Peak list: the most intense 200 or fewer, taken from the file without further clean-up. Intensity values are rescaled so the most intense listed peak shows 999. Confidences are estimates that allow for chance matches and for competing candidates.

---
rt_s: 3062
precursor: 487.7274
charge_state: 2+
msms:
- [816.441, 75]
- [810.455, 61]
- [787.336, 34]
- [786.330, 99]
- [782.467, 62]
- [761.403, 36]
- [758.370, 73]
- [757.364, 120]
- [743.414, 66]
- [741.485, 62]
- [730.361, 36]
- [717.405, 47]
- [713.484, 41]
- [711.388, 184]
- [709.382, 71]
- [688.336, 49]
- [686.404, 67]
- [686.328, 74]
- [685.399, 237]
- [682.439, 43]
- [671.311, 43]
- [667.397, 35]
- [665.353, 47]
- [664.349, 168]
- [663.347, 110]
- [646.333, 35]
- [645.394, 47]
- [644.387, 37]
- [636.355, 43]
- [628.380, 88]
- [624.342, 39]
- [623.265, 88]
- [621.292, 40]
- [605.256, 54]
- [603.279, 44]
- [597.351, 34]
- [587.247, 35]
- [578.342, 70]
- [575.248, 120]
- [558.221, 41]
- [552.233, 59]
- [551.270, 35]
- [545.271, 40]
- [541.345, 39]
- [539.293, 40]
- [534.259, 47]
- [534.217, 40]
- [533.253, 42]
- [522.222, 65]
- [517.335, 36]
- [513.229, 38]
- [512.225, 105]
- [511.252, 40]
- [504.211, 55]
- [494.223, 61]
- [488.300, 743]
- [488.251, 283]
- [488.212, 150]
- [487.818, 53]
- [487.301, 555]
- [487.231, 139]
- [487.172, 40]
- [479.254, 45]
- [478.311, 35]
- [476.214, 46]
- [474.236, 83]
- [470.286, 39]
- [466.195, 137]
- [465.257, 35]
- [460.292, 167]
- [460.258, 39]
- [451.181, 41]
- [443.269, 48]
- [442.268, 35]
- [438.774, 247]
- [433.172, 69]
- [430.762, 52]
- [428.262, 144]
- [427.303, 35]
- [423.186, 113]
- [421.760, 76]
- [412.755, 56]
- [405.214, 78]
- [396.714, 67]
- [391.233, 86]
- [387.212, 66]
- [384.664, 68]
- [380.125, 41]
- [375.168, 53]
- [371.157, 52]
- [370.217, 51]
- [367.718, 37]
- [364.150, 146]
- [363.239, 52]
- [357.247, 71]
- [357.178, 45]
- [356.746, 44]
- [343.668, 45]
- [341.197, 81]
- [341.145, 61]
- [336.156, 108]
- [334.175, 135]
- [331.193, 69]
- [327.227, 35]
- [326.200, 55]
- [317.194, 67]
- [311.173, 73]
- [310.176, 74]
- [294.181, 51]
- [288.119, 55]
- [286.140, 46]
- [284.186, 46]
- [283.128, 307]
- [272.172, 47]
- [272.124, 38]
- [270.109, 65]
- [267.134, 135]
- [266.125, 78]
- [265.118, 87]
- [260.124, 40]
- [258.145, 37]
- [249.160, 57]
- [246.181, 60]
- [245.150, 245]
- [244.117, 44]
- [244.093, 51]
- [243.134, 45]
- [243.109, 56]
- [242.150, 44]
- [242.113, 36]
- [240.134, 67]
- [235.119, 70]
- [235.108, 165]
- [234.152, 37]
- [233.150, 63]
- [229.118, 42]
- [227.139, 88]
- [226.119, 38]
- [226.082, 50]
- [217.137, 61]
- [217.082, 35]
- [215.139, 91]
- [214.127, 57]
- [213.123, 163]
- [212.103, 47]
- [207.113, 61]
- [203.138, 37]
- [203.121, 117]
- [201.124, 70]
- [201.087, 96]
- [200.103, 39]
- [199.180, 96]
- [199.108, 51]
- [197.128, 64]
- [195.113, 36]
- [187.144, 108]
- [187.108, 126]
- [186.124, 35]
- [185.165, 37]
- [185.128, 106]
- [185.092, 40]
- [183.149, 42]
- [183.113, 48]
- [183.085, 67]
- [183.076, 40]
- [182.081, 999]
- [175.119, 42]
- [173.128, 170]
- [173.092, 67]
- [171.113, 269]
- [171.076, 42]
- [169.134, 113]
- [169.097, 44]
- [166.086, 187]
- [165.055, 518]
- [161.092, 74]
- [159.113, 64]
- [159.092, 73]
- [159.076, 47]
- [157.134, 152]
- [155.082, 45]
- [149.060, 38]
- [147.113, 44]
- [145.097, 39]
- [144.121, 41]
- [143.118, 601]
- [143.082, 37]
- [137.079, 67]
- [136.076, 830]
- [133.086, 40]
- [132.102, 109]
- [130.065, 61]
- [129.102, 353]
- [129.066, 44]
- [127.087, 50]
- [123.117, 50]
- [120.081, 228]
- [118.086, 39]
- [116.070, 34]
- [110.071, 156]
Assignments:
182.081 → y1 +Y
283.128 → y2 +T
171.113 → b2 +AV
334.175 → b3 +Y
405.214 → b4 +A
534.259 → b5 +E
621.292 → b6 +S
265.118 → y2-H2O
336.156 → y3-H2O
423.186 → y4-H2O
552.233 → y5-H2O
623.265 → y6-H2O
786.330 → y7-H2O
603.279 → b6-H2O
143.118 → a2
242.113 → int SAT-H2O
260.124 → int SAT
270.109 → int AES-H2O
288.119 → int AES
364.150 → int YAE
451.181 → int YAES
136.076 → imm(Y)
137.079 → imm(Y) 13C
144.121 → a2 13C
183.085 → y1 13C
787.336 → y7-H2O 13C
Suggested sequence: AVYAESATY
Match probability: 99%
Mods: none
Chemical formula: C44H63N9O16
Monoisotopic mass: 973.4393 Da
Error: +1.0 ppm
Explained intensity: 24%
Protein's organism: Homo sapiens
Measured neutral mass: 973.440 Da
Order taken from the database: A1-V2

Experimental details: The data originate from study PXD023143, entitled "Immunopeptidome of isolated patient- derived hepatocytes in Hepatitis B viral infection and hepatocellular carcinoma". The analysed material came from Homo sapiens. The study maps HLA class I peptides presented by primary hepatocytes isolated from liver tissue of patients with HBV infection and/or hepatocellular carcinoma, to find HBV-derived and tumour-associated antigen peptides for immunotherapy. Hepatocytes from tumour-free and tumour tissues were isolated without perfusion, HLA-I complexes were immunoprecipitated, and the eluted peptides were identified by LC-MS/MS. Experimental condition: extract: HLA-I bound peptides (immunoprecipitation). No protease digestion was performed before the peptides were measured. Spectra from Orbitrap Fusion Lumos, fragmentation method HCD.